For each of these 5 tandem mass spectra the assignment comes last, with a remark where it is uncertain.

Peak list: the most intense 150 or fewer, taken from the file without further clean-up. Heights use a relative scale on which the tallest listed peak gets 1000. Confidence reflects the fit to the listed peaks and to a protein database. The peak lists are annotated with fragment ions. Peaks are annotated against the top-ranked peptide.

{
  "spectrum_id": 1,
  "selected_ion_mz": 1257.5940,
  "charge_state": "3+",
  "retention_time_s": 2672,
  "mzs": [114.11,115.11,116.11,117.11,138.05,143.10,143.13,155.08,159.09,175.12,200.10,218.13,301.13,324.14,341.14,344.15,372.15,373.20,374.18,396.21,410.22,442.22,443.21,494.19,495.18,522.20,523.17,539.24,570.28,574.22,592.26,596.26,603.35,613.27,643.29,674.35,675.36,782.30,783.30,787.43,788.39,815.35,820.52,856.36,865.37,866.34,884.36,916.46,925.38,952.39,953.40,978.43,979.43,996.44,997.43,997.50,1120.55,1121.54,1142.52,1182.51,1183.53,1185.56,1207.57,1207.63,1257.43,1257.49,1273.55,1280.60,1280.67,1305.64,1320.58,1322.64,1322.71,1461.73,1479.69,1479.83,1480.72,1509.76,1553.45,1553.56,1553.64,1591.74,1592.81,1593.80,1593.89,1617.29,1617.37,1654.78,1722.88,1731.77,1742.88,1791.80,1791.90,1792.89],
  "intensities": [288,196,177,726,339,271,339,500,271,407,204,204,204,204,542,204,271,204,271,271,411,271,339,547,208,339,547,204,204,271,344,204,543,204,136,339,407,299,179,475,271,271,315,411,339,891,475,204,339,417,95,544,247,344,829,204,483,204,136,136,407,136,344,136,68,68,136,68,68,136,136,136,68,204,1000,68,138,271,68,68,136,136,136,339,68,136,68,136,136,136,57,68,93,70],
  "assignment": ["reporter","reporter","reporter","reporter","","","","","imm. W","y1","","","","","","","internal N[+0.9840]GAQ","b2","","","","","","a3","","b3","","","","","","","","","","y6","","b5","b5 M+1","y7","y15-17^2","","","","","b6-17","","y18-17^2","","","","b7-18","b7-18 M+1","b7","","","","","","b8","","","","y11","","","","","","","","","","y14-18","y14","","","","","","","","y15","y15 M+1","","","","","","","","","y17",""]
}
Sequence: [+144.1021]-NNC[+45.9877]PYTIWPGIQTGAN[+0.9840]GAQLGTNSGFELAQQATR at M+1 (low); or [+144.1021]-NNC[+45.9877]PYTIWPGIQTGANGAQLGTN[+0.9840]SGFELAQQATR at M+1 (very low); or [+144.1021]-NNC[+45.9877]PYTIWPGIQTGANGAQLGTNSGFELAQQATR at M+2 (very low)
A deamidated peptide is hard to tell from a heavier isotope of the unmodified one.
Measured neutral mass: 3769.760 Da (M+1 peak)

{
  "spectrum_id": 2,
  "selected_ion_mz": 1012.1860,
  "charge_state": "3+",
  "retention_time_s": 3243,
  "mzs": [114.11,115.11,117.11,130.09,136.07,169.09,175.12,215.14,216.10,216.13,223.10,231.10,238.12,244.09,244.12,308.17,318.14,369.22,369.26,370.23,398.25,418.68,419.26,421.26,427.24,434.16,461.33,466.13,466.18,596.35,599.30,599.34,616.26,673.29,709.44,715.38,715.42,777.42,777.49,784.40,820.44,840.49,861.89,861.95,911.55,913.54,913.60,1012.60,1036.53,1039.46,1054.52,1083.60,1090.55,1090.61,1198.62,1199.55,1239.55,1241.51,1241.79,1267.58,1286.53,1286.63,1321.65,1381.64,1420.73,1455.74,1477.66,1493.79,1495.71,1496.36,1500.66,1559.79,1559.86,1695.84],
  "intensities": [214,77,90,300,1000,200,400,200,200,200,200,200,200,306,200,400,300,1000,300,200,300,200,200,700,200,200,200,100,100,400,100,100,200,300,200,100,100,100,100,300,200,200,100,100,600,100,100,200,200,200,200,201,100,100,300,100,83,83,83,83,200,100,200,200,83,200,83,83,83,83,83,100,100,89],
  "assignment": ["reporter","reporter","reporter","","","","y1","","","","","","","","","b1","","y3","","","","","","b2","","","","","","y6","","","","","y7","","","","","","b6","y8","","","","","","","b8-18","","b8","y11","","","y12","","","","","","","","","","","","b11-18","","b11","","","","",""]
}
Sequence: [+144.1021]-YIPSNTFSYYDQVLDATAMLGAVPPR at M+1 (high)
PTMs: an iTRAQ 4-plex tag on the N-terminus; Molecular formula: C136[13C]3H209N32[15N]O41S; Explained intensity: 32%; Measured neutral mass: 3033.536 Da (M+1 peak)

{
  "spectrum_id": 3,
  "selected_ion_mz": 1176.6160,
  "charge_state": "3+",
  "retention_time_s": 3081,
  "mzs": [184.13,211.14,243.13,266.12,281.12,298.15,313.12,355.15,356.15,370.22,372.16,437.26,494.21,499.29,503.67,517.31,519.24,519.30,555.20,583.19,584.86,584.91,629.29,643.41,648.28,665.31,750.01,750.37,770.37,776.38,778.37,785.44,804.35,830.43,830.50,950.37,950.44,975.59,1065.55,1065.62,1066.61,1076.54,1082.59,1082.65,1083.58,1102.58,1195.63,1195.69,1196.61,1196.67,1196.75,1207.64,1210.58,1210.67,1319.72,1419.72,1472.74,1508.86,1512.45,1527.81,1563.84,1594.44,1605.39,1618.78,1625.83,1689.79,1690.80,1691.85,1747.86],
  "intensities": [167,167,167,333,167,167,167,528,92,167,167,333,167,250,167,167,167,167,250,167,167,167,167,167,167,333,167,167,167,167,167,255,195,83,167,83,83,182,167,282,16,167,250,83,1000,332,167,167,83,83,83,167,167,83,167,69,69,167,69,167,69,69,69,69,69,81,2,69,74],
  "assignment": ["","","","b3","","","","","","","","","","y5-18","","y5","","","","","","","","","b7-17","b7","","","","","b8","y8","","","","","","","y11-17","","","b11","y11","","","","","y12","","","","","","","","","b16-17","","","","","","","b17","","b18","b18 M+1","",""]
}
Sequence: HAGDLGNIIANADGVAEATIVDSQIPLSGPNSVVGR (high)
PTMs: none; Molecular formula: C150H247N45O53; Explained intensity: 23%; Measured neutral mass: 3526.826 Da

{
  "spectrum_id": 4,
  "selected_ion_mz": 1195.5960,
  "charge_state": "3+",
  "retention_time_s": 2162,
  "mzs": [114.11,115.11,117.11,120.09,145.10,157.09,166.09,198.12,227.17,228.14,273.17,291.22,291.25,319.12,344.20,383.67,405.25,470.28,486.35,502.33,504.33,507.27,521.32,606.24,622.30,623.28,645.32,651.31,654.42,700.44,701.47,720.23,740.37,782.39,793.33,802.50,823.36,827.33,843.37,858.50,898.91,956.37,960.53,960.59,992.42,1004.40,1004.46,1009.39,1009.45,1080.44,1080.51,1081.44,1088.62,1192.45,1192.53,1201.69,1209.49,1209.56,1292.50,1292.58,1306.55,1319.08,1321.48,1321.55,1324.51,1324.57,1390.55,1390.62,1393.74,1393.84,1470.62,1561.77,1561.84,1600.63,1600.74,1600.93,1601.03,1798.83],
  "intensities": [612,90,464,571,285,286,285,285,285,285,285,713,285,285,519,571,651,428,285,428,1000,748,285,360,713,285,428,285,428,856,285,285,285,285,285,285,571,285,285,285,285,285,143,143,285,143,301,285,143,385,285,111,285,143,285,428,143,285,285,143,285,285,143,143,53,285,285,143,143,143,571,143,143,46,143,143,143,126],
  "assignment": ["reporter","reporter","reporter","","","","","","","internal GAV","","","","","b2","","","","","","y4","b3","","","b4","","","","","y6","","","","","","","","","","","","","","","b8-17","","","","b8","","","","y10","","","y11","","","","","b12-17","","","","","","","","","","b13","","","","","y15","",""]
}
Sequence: [+144.1021]-QAYN[+0.9840]GNTDAEGGFESGAVATANILETGTPVVGGK[+144.1021] (high)
PTMs: an iTRAQ 4-plex tag on the N-terminus, deamidation on N4 and an iTRAQ 4-plex tag on K34; Molecular formula: C148[13C]6H242N40[15N]2O56; Explained intensity: 30%; Measured neutral mass: 3583.766 Da

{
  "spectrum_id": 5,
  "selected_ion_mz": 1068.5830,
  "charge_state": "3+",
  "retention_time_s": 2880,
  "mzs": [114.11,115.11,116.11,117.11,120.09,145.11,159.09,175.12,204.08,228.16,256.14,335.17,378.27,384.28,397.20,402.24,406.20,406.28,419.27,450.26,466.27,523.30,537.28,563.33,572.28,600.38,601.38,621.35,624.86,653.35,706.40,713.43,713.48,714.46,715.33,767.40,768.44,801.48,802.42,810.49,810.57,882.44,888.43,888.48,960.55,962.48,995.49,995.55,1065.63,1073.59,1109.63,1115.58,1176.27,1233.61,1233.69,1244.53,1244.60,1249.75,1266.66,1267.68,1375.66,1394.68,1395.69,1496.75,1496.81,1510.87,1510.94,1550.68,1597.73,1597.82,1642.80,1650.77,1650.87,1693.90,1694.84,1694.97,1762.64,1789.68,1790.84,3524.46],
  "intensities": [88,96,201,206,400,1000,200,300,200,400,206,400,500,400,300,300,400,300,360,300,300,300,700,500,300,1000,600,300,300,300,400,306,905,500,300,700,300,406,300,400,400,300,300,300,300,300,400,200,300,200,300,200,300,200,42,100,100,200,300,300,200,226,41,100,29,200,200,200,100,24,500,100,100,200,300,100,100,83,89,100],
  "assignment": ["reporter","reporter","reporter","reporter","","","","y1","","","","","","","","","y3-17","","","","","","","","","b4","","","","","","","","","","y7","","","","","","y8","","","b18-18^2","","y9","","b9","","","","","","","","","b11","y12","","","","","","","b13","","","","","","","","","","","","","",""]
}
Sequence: K[+144.1021]IVDIPPSALAFNPTTGAGTIIDSGTVFTR (low); or [+144.1021]-KIVDIPPSALAFNPTTGAGTIIDSGTVFTR (very low)
Same sequence; the site is what is uncertain.
Measured neutral mass: 3202.727 Da

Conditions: The sample analysed here came from Corchorus olitorius. The study asks how the extracellular matrix (cell wall) proteome of jute seedlings changes over time after infection with the stem rot fungus Macrophomina phaseolina. An uninfected control and samples taken at 24, 48 and 96 hours post infection were labelled with iTRAQ 4-plex, pooled, split by SCX into eight fractions and analysed by LC-MS/MS, with four biological replicates described. Proteolysis: trypsin. What were the spectra measured on? TripleTOF 6600.